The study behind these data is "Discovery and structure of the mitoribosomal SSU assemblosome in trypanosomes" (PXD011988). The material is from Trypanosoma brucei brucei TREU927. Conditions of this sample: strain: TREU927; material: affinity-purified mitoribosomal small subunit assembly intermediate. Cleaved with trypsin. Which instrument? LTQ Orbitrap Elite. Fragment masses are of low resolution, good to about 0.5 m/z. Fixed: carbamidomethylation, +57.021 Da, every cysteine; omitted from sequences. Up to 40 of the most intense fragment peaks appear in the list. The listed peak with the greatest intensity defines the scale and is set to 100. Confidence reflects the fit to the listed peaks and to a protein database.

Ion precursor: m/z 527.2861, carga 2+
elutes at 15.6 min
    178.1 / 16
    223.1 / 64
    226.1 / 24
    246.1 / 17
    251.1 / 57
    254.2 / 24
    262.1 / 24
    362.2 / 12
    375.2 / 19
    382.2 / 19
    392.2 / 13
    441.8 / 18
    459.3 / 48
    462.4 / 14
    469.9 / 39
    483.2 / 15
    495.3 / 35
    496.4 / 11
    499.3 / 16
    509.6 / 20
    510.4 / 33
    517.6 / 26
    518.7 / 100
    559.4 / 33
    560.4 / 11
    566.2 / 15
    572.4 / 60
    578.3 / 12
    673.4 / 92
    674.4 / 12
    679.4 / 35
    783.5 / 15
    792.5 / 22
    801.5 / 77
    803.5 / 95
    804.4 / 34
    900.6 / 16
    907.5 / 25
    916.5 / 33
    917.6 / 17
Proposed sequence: HIEDAILDK
ID confidence: 90%
Error: +7.0 ppm
Share of listed intensity explained: 52%
Bonds covered: 8 of 8
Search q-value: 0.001
Protein's organism: Trypanosoma brucei
Residues whose order the peaks leave open: none
Fragment matches: 223.1 is a2; 251.1 is b2; 262.1 is y2; 362.2 is b3-18; 375.2 is y3; 495.3 is b4; 496.4 is b4 isotope; 518.7 is parent-18(2+); 559.4 is y5; 560.4 is y5 isotope; 566.2 is b5; 674.4 is y6; 679.4 is b6; 792.5 is b7; 803.5 is y7; 804.4 is y7 isotope; 907.5 is b8; 916.5 is y8; 917.6 is y8 isotope